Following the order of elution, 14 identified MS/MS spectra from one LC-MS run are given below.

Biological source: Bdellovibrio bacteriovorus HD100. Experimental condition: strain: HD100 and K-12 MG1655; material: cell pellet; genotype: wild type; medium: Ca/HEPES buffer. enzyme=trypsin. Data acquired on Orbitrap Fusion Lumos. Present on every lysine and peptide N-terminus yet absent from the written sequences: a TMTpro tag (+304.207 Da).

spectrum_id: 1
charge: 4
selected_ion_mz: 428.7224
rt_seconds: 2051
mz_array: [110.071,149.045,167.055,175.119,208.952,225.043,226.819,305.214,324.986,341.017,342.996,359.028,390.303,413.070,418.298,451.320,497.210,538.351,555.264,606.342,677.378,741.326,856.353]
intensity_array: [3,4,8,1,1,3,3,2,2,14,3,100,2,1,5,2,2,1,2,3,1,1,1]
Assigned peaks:
- 110.07: Imm-H
- 175.12: y1
- 305.21: whole tag
- 390.30: a1
- 418.30: b1
- 497.21: y8++
- 555.26: y4
- 741.33: y6
- 856.35: y7
Best match: IISTHDADHNER - probable
Source protein: Uncharacterized protein (Bd2680, Q6MJT8)

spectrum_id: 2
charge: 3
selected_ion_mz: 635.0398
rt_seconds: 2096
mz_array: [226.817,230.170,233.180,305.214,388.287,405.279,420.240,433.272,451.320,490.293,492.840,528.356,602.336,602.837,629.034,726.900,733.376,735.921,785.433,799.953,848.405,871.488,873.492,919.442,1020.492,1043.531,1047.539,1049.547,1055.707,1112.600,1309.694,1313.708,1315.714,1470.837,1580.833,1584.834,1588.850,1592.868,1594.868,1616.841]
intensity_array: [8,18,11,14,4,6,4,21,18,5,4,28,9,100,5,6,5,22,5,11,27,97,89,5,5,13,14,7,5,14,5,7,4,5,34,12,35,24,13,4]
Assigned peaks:
- 305.21: whole tag
- 405.28: a1
- 433.27: b1
- 451.32: y1
- 490.29: b2
- 492.84: y3++
- 528.36: y4++
- 629.03: prec-H2O+++
- 726.90: b9++
- 733.38: b5
- 735.92: y9++
- 848.41: b6
- 919.44: b7
- 1020.49: b8
- 1055.71: y4
- 1470.84: y9
Best match: QGGGEDATKK - secure
Source protein: 3-methylcrotonoyl-CoA carboxylase beta subunit (mccB, Q6MHG5)

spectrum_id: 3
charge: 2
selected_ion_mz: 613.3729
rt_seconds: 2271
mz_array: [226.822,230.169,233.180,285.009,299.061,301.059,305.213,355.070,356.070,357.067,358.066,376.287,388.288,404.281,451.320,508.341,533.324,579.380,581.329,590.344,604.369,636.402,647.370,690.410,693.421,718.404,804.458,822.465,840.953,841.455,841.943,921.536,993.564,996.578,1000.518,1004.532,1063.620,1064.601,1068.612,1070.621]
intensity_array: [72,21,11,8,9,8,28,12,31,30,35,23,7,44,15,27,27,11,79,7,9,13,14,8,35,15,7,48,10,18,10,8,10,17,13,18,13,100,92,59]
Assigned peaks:
- 305.21: whole tag
- 376.29: a1
- 404.28: b1
- 451.32: y1
- 508.34: y2
- 533.32: b2
- 579.38: y3
- 590.34: b3
- 604.37: prec-H2O++
- 636.40: y4
- 647.37: b4
- 690.41: a5
- 693.42: y5
- 718.40: b5
- 804.46: y6-H2O
- 822.47: y6
Best match: VEGGAGK - secure
Source protein: UPF0324 membrane protein Bd1437 (Bd1437, Q6MN26)

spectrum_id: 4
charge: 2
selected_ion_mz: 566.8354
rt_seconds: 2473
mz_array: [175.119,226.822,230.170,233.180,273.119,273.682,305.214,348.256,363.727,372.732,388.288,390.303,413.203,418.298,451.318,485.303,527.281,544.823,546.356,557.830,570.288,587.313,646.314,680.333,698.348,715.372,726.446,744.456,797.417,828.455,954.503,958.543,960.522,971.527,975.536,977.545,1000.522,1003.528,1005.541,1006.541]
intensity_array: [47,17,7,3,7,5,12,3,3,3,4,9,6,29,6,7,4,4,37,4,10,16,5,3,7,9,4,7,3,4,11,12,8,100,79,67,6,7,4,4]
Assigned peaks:
- 175.12: y1
- 273.12: y2-NH3
- 305.21: whole tag
- 390.30: a1
- 413.20: int(PTVD)
- 418.30: b1
- 546.36: b2
- 557.83: prec-H2O++
- 570.29: y5-NH3
- 587.31: y5
- 698.35: y6-NH3
- 715.37: y6
- 726.45: b4-H2O
- 744.46: b4
- 958.54: b6
Best match: IQPTVDR - probable
Source protein: Protein translocase subunit SecA (secA, Q6MR29)

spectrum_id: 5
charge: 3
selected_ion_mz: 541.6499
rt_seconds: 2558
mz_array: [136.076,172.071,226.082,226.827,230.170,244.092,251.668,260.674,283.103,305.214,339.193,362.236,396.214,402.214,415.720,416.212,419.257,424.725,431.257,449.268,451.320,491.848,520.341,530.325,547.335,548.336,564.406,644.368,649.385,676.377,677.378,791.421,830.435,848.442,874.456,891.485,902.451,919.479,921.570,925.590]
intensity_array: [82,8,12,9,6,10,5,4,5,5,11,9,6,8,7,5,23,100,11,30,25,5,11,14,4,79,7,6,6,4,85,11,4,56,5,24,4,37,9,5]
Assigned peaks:
- 305.21: whole tag
- 419.26: b1
- 431.26: y5-NH3++
- 451.32: y1
- 564.41: y2
- 644.37: b3
Best match: NPQTGEQIK - probable
Source protein: Integration host factor subunit alpha (ihfA, Q6MMJ0)

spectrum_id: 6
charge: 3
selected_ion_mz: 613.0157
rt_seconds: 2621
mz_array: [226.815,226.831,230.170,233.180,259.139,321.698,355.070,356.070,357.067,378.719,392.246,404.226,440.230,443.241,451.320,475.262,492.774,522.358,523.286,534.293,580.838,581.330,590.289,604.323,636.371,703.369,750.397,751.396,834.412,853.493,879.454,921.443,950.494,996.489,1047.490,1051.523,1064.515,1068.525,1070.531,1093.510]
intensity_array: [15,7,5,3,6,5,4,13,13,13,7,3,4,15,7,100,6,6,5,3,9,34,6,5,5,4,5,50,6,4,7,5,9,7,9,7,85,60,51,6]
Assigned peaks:
- 321.70: b3++
- 378.72: b4++
- 443.24: b5++
- 451.32: y1
- 492.77: b6++
- 522.36: y2
- 534.29: b7-H2O++
- 853.49: y5
Best match: LSHNEVTETAK - probable
Source protein: Purine nucleoside phosphorylase (pnp, Q6MGR6)

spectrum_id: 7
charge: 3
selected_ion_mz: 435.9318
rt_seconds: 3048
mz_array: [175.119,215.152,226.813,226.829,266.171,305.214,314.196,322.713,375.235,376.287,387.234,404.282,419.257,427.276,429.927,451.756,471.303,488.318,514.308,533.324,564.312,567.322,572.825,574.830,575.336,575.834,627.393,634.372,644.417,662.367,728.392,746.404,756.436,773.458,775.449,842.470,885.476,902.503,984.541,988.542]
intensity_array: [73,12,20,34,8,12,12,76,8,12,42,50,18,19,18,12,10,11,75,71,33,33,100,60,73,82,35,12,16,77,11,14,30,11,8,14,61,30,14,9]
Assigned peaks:
- 175.12: y1
- 266.17: y4++
- 305.21: whole tag
- 314.20: y2-NH3
- 322.71: y5++
- 376.29: a1
- 387.23: y6++
- 404.28: b1
- 427.28: y3-NH3
- 429.93: prec-H2O+++
- 451.76: y7++
- 514.31: y4-NH3
- 533.32: b2
- 627.39: y5-NH3
- 634.37: a3
- 644.42: y5
- 662.37: b3
- 756.44: y6-NH3
- 773.46: y6
- 775.45: b4
- 885.48: y7-NH3
- 902.50: y7
Best match: VEELSLRR - secure
Source protein: Prepilin-type N-terminal cleavage/methylation domain-containing protein (Bd2210, Q6ML13)

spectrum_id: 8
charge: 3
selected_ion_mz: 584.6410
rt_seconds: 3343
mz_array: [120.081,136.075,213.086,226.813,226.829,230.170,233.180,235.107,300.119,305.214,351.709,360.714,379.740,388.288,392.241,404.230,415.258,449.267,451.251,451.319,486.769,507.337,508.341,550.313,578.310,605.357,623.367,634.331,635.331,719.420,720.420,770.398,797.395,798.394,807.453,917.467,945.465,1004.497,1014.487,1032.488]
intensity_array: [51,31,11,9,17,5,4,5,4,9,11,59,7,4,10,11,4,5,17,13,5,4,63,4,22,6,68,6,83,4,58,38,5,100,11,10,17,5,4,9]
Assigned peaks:
- 120.08: Imm-F
- 136.08: Imm-Y
- 213.09: int(PD)
- 235.11: int(FS)
- 300.12: int(SPD)
- 305.21: whole tag
- 351.71: y4-H2O++
- 360.71: y4++
- 404.23: y5++
- 449.27: b2
- 451.32: y1
- 508.34: y2
- 550.31: a3
- 578.31: b3
- 605.36: y3-H2O
- 623.37: y3
- 635.33: b4
- 720.42: y4
- 770.40: a5
- 798.39: b5
- 807.45: y5
- 917.47: a6
- 945.47: b6
- 1004.50: a7
- 1014.49: b7-H2O
- 1032.49: b7
Best match: SGEGYFSPDGK - secure
Source protein: Component of the Tol biopolymer transport system (Bd2053, Q6MLF8)

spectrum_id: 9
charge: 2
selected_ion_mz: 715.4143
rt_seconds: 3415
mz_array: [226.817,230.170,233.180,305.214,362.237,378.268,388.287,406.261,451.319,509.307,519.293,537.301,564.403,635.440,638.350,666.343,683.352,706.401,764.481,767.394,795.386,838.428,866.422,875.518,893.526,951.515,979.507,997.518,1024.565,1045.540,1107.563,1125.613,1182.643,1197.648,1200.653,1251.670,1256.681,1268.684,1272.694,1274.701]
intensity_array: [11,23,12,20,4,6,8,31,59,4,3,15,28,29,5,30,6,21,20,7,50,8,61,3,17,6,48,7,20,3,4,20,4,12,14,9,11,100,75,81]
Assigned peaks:
- 305.21: whole tag
- 378.27: a1
- 406.26: b1
- 451.32: y1
- 509.31: a2
- 519.29: b2-H2O
- 537.30: b2
- 564.40: y2
- 635.44: y3
- 638.35: a3
- 666.34: b3
- 706.40: prec-H2O++
- 764.48: y4
- 767.39: a4
- 795.39: b4
- 838.43: a5
- 866.42: b5
- 875.52: y5-H2O
- 893.53: y5
- 951.52: a6
- 979.51: b6
- 1024.57: y6
Best match: TMEEALK - secure
Source protein: Peptidase, M16 family (Bd1078, Q6MNZ4)

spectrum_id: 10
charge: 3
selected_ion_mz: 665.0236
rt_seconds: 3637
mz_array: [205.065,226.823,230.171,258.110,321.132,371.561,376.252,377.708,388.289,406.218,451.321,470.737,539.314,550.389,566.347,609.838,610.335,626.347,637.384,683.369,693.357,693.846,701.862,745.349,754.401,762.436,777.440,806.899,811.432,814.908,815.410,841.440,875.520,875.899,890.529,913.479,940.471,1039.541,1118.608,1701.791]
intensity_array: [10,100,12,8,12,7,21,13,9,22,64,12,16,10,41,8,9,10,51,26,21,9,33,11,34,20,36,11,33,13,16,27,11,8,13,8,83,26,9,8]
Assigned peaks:
- 205.07: int(GM[Oxidation])
- 258.11: int(AGE)
- 376.25: b1
- 451.32: y1
- 539.31: b2
- 566.35: y2
- 626.35: b3
- 637.38: y3
- 683.37: b4
- 754.40: b5
- 777.44: y5-CH4SO
- 811.43: b6
- 841.44: y5
- 890.53: y6-CH4SO
- 940.47: b7
- 1039.54: b8
Best match: AYSGAGEVLGM[Oxidation]ADK - secure
Source protein: Hypothetical abductin-like protein (Bd0834, Q6MPL5)

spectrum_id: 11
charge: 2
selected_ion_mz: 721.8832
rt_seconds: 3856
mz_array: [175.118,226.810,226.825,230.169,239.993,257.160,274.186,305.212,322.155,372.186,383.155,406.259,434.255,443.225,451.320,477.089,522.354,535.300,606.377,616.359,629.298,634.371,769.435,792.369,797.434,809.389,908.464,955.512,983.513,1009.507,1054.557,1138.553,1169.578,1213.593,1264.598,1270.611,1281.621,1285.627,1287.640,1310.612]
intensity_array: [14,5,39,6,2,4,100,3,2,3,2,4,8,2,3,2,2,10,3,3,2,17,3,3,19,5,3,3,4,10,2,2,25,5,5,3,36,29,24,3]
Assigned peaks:
- 175.12: y1
- 257.16: y2-NH3
- 274.19: y2
- 305.21: whole tag
- 372.19: y3-NH3
- 406.26: a1
- 434.26: b1
- 443.23: y4-NH3
- 535.30: b2
- 606.38: a3
- 616.36: b3-H2O
- 629.30: y5-NH3
- 634.37: b3
- 769.44: a4
- 792.37: y6-NH3
- 797.43: b4
- 809.39: y6
- 908.46: y7
- 955.51: a5
- 983.51: b5
- 1009.51: y8
- 1054.56: b6
- 1169.58: b7
Best match: ETVYWADVR - secure
Source protein: Putative helicase/SNF2 family domain protein (Bd1666, Q6MMG5)

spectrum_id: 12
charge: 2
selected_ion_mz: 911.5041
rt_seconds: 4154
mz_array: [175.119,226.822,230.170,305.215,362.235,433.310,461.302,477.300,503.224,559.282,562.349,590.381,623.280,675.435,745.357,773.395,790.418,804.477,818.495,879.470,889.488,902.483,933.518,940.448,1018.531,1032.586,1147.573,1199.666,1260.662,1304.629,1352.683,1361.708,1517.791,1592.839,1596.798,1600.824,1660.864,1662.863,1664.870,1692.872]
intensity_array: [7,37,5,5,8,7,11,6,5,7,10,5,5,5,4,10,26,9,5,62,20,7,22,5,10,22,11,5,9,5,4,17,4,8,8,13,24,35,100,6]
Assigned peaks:
- 175.12: y1
- 305.22: whole tag
- 362.24: b1
- 433.31: a2
- 461.30: b2
- 503.22: int(PGGYQ)
- 562.35: b3
- 675.44: b4
- 773.40: y7-NH3
- 790.42: y7
- 804.48: b5
- 889.49: y8
- 933.52: b6
- 1018.53: y9
- 1032.59: b7
- 1147.57: y10
- 1260.66: y11
- 1361.71: y12
- 1517.79: b12-NH3
Best match: GVTLEEVPGGYQLR - secure
Source protein: SMC-Scp complex subunit ScpB (Bd1977, Q6MLN0)

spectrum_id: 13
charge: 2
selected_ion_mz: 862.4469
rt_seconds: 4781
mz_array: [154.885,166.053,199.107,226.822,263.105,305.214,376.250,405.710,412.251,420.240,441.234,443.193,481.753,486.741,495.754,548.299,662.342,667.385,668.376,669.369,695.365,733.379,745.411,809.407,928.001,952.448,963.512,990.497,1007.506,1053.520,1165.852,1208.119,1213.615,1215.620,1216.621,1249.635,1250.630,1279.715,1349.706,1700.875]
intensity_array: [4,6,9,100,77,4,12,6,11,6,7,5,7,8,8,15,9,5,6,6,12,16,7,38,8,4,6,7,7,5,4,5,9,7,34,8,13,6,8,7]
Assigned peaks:
- 166.05: y1
- 199.11: y2-CH4SO
- 263.11: y2
- 305.21: whole tag
- 420.24: b1
- 441.23: int(PTIE)
- 548.30: b2
- 695.37: b3
- 809.41: b4
- 1007.51: b6
- 1249.64: b8
Best match: DQFNPTIEVIPM[Oxidation] - secure
Source protein: Putative nitrogen-fixing protein NifU (NifU, Q6MRA2)

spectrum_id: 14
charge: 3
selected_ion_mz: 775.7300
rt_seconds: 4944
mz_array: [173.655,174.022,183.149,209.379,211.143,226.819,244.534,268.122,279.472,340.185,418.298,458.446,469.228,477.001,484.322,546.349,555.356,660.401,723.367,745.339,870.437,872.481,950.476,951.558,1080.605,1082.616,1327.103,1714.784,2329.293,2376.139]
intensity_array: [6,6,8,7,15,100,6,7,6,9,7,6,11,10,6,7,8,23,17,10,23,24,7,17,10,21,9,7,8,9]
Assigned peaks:
- 484.32: y4
- 555.36: y5
- 723.37: b4
- 870.44: b5
- 951.56: y9
- 1080.61: y10
Best match: TEMGFM[Oxidation]EVEPGEIALVPR - probable
Source protein: Homogentisate 1,2-dioxygenase (hmgA, Q6MIH3)